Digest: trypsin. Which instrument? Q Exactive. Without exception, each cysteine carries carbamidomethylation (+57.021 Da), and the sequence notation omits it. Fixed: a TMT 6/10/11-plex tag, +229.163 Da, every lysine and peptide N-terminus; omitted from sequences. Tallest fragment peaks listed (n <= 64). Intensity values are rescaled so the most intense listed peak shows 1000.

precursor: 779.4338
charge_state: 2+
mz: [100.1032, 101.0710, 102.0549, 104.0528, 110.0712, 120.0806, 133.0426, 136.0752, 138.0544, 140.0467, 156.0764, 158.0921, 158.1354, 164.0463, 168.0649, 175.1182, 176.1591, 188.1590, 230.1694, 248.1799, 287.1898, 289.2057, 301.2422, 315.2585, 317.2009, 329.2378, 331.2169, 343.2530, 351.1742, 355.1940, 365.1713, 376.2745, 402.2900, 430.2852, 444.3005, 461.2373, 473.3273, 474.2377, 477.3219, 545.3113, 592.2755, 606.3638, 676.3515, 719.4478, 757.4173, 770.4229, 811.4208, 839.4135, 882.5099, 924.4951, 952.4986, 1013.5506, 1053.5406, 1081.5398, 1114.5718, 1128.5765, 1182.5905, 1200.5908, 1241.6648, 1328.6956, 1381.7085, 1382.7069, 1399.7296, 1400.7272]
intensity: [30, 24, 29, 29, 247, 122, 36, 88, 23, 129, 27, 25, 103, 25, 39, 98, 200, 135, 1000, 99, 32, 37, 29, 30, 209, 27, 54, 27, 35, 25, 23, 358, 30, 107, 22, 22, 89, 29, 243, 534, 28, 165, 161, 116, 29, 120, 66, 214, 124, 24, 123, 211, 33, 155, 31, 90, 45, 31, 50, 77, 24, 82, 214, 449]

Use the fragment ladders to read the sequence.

The precursor at m/z 779.4338 with charge 2+ has a neutral mass of 1556.853 Da.

y ladder (C-terminus first), start = water + proton (19.018):
y1 376.2745: +357.2567 = K(+229.16)
y2 477.3219: +101.0474 = T
y3 606.3638: +129.0419 = E
y4 719.4478: +113.0840 = L/I
y5 882.5099: +163.0621 = Y
y6 1013.5506: +131.0407 = M
y7 1128.5765: +115.0259 = D
y8 1241.6648: +113.0883 = L/I
Intact peptide (MH+) less the final y ion: 316.20 = S with the terminal +229.16

The b ladder begins at 1.007 (a proton) and is read from the N-terminus:
b1 317.2009: +316.1936 = S with the terminal +229.16
b2 430.2852: +113.0843 = L/I
b3 545.3113: +115.0261 = D
b4 676.3515: +131.0402 = M
b5 839.4135: +163.0620 = Y
b6 952.4986: +113.0851 = L/I
b7 1081.5398: +129.0412 = E
b8 1182.5905: +101.0507 = T
The whole peptide (MH+ - H2O) lies 357.26 above the last b ion, matching K(+229.16)

The matched peptide reads SLDMYLETK and has a calculated mass of 1556.853 Da. The ladders do not distinguish L from I.

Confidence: very high, 99%
Identified fragments: 376.27 is y1; 477.32 is y2; 606.36 is y3; 719.45 is y4; 882.51 is y5; 1013.55 is y6; 1128.58 is y7; 1241.66 is y8; 317.20 is b1; 430.29 is b2; 545.31 is b3; 676.35 is b4; 839.41 is b5; 952.50 is b6; 1081.54 is b7; 1182.59 is b8; 289.21 is a1; 402.29 is a2; 811.42 is a5; 1053.54 is a7; 770.42 is p-H2O^2; 102.05 is E immonium; 104.05 is M immonium; 136.08 is Y immonium; 230.17 is intact tag